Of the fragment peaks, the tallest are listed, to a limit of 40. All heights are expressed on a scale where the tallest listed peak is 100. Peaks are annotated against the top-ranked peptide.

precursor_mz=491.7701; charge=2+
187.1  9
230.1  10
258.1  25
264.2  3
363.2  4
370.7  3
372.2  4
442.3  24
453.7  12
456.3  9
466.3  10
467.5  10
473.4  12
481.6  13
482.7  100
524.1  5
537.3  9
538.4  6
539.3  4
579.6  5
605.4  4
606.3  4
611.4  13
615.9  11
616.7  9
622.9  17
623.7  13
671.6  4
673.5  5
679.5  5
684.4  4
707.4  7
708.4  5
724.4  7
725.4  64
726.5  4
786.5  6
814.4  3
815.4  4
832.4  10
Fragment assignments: y2 = 264.2; y5 = 611.4; y6 = 725.4; b2 = 258.1; b3 = 372.2; b7 = 832.4; y6-H2O = 707.4; b7-H2O = 814.4; b7-NH3 = 815.4; a2 = 230.1; y7(2+) or b4-NH3 = 456.3; prec-H2O(2+) = 482.7; y6 13C = 726.5
Candidate peptides:
- AWNTM[Oxidation]VLK[Label:2H(4)] (0.99)
Elemental formula: C44H67[2H]4N11O12S | Theoretical neutral mass: 981.5255 Da | Intensity explained: 53% | Protein match: Glycogen phosphorylase, liver form (PYGL, P06737) | Position in protein: 797-804 | Organism: Homo sapiens | Order taken from the database: A1-W2, T4-V6

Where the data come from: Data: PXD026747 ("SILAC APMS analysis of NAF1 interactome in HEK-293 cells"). Sample origin: Homo sapiens. Sample conditions: strain: Flp-In T-REx 293; material: cells; time: 3 h induction. Proteolysis was carried out with trypsin. These spectra were measured on LTQ Orbitrap Elite. Expect fragment mass errors of up to 0.5 m/z.